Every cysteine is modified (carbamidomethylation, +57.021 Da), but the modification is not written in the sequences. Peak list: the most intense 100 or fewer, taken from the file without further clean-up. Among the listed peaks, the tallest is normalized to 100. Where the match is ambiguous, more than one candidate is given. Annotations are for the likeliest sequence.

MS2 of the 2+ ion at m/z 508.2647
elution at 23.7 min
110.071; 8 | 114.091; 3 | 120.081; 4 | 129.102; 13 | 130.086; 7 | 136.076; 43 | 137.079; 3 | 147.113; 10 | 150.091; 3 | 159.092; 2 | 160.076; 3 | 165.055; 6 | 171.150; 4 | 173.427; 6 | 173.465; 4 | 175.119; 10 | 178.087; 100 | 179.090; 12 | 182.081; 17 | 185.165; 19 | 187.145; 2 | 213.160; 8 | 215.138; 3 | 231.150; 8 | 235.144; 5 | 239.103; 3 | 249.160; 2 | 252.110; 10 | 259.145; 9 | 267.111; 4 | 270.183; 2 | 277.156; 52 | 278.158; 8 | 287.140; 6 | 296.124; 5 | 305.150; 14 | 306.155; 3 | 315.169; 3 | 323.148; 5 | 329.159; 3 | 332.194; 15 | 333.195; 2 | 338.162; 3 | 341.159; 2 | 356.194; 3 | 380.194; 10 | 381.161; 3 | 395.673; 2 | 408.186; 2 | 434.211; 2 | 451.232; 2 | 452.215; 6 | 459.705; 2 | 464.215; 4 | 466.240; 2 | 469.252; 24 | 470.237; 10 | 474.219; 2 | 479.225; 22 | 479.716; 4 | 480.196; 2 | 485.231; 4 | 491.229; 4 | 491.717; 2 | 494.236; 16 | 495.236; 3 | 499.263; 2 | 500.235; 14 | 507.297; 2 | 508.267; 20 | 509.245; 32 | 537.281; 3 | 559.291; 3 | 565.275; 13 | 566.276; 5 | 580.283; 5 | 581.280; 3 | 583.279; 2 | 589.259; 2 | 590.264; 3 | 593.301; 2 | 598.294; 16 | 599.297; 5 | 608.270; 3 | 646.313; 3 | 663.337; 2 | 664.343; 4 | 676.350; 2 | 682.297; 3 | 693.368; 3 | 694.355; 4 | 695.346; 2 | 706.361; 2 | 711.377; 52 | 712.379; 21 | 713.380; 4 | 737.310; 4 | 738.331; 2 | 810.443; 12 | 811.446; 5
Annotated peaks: 110.071 -> Imm-H | 129.102 -> y1-H2O | 130.086 -> y1-NH3 | 136.076 -> Imm-Y | 137.079 -> Imm-Y M+1 | 147.113 -> y1 | 178.087 -> a1 | 179.090 -> a1 M+1 | 185.165 -> int(VL-CO) | 213.160 -> int(VL) | 252.110 -> int(HN) | 267.111 -> int(EH) | 277.156 -> a2 | 278.158 -> a2 M+1 | 287.140 -> b2-H2O | 305.150 -> b2 | 306.155 -> b2 M+1 | 315.169 -> y3-NH3 | 323.148 -> int(HNA) | 332.194 -> y3 | 333.195 -> y3 M+1 | 356.194 -> y6^2 | 380.194 -> int(LEH) | 469.252 -> y4 | 494.236 -> int(LEHN) | 495.236 -> int(LEHN) M+1 | 499.263 -> parent-H2O^2 | 508.267 -> parent^2 | 580.283 -> y5-H2O | 598.294 -> y5 | 599.297 -> y5 M+1 | 693.368 -> y6-H2O | 694.355 -> y6-NH3 | 711.377 -> y6 | 712.379 -> y6 M+1 | 713.380 -> y6 M+2 | 810.443 -> y7 | 811.446 -> y7 M+1
Peptide matches: {"[+42.0106]-YVLEHNAK": "80%", "another sequence or form": "20%"}
Observed mass: 1014.515 Da

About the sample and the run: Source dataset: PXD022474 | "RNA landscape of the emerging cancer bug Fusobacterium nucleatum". Sample species: Fusobacterium nucleatum subsp. nucleatum ATCC 23726. Sample conditions: strain: ATCC 23726. Enzymatic digestion was performed using trypsin. Recorded with HCD fragmentation (instrument: Orbitrap Fusion).